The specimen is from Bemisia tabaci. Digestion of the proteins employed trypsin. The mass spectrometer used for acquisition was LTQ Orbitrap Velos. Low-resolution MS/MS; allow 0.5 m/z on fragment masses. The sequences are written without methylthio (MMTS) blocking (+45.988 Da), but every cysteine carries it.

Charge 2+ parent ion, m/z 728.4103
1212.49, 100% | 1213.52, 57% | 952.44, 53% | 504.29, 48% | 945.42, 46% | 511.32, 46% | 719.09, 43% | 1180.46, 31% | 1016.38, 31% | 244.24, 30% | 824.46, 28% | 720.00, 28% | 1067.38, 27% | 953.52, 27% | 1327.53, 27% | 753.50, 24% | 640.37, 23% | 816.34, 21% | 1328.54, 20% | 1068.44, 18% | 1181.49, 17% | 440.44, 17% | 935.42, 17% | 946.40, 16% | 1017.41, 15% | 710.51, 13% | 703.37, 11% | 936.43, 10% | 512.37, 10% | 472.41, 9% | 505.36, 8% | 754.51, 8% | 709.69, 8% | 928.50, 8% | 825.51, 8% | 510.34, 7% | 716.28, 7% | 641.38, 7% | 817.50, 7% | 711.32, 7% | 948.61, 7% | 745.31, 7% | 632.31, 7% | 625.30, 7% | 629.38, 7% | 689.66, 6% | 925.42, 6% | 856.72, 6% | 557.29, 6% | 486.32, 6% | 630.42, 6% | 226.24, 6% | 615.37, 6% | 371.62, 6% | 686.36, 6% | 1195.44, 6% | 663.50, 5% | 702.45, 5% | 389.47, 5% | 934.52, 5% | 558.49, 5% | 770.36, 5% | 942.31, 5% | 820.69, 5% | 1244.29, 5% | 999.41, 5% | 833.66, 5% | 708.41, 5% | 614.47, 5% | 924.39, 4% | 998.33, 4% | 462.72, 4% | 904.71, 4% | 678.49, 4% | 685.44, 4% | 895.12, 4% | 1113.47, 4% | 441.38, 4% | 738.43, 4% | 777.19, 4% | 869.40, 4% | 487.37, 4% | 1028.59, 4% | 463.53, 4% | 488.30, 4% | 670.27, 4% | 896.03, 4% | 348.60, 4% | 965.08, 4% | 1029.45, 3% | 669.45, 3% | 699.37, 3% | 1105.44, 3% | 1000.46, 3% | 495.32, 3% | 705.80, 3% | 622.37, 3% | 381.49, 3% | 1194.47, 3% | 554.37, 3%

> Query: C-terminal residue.
Lysine, symbol K.

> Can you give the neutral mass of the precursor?
It comes to 1454.806 Da, via (m/z − 1.00728) × 2.

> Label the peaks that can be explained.
| m/z | ion |
|---|---|
| 244.24 | y(2) |
| 440.44 | y(4) |
| 441.38 | y(4)+i |
| 486.32 | b(4)-H2O |
| 504.29 | b(4) |
| 505.36 | b(4)+i |
| 511.32 | y(5) |
| 512.37 | y(5)+i |
| 615.37 | b(5)-NH3 |
| 622.37 | y(6)-H2O |
| 632.31 | b(5) |
| 640.37 | y(6) |
| 641.38 | y(6)+i |
| 686.36 | b(6)-NH3 |
| 703.37 | b(6) |
| 719.09 | p-H2O²⁺ |
| 753.50 | y(7) |
| 754.51 | y(7)+i |
| 816.34 | b(7) |
| 817.50 | b(7)+i |
| 824.46 | y(8) |
| 825.51 | y(8)+i |
| 928.50 | b(8)-NH3 |
| 934.52 | y(9)-H2O |
| 935.42 | y(9)-NH3 |
| 936.43 | y(9)-NH3+i |
| 945.42 | b(8) |
| 946.40 | b(8)+i |
| 952.44 | y(9) |
| 953.52 | y(9)+i |
| 999.41 | b(9)-NH3 |
| 1000.46 | b(9)-NH3+i |
| 1016.38 | b(9) |
| 1017.41 | b(9)+i |
| 1067.38 | y(10) |
| 1068.44 | y(10)+i |
| 1113.47 | b(10) |
| 1180.46 | y(11) |
| 1181.49 | y(11)+i |
| 1212.49 | b(11) |
| 1213.52 | b(11)+i |
| 1327.53 | y(12) |
| 1328.54 | y(12)+i |

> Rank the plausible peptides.
KFIDQAIEAPVPK
Match probability: 0.99
Close rivals: none close

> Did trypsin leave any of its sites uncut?
Yes; the enzyme missed 1, after K1.

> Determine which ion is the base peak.
Assignment for m/z 1212.49: b(11), i.e. the first 11 residues (KFIDQAIEAPV), charge 1+.

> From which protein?
Thioredoxin domain-containing protein (BEMITA_LOCUS9605, A0A9P0AHP4), residues 129 to 141.

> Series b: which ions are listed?
b4, b5, b6, b7, b8, b9, b10 and b11.